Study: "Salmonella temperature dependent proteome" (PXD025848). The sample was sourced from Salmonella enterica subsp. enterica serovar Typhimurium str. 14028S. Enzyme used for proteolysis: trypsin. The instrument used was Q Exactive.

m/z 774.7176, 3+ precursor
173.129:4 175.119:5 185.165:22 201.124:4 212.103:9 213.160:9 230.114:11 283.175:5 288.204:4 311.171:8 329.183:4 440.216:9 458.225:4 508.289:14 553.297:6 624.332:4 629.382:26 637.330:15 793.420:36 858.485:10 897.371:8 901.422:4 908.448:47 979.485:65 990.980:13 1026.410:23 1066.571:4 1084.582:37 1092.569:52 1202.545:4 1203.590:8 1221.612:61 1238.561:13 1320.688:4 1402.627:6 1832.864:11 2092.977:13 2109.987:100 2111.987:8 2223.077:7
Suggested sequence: VIEFNC(cam)RFGDPETQPIMLR (0.90)
Calculated monoisotopic mass: 2321.1297 Da
Explained intensity: 38%
Backbone bonds with an ion: 8 of 18
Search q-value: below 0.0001
Residues the ladder does not order: F4-D10, P11-E12, T13-Q14, P15-M17
Ions assigned: 175.119: y1 +R, 288.204: y2 +L, 629.382: y5 +PIM, 858.485: y7 +TQ, 1084.582: y9 +PE, 990.980: y16 2+, 2109.987: y17 +E, 2223.077: y18 +I, 213.160: b2 +VI, 1238.561: b10, 1066.571: y9-H2O, 2092.977: y17-NH3, 185.165: a2
Likely also present: GATVELADGVEGYLR [z=2] - 230.114: b3, 329.183: b4, 458.225: b5, 508.289: y4, 637.330: y5, 793.420: y7, 908.448: y8, 979.485: y9, 1092.569: y10, 1221.612: y11, 1320.688: y12